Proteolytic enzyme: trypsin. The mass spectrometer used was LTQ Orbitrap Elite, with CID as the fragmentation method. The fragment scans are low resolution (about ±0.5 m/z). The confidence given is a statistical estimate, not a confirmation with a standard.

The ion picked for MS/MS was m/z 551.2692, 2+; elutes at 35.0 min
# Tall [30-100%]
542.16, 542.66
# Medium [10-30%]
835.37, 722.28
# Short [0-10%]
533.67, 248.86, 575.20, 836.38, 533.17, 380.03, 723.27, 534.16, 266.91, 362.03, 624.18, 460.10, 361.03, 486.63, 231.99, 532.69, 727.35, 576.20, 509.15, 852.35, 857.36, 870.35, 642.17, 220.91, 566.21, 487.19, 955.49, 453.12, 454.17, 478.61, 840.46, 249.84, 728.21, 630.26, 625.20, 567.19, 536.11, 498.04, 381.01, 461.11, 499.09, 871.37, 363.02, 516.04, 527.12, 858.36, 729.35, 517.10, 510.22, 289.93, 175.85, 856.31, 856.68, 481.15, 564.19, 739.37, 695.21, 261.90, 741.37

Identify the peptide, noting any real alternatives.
{"EHLFDVEGR": "confident"}

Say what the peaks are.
{"231.99": "y2", "361.03": "y3", "460.10": "y4", "575.20": "y5", "722.28": "y6", "835.37": "y7", "486.63": "y8^2+", "266.91": "b2", "380.03": "b3", "642.17": "b5", "870.35": "b7", "248.86": "b2-18", "362.03": "b3-18", "509.15": "b4-18", "624.18": "b5-18", "852.35": "b7-18", "542.16": "precursor-18^2+", "363.02": "b3-18 isotope", "381.01": "b3 isotope", "461.11": "y4 isotope", "510.22": "b4-18 isotope", "576.20": "y5 isotope", "625.20": "b5-18 isotope", "836.38": "y7 isotope", "871.37": "b7 isotope"}

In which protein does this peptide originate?
Aminotransferase (GR204_22790, A0A6P0BA36, Rhizobium leguminosarum), residues 578 to 586; number of other genes with the same peptide: 21.

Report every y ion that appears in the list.
y2, y3, y4, y5, y6, y7 and y8.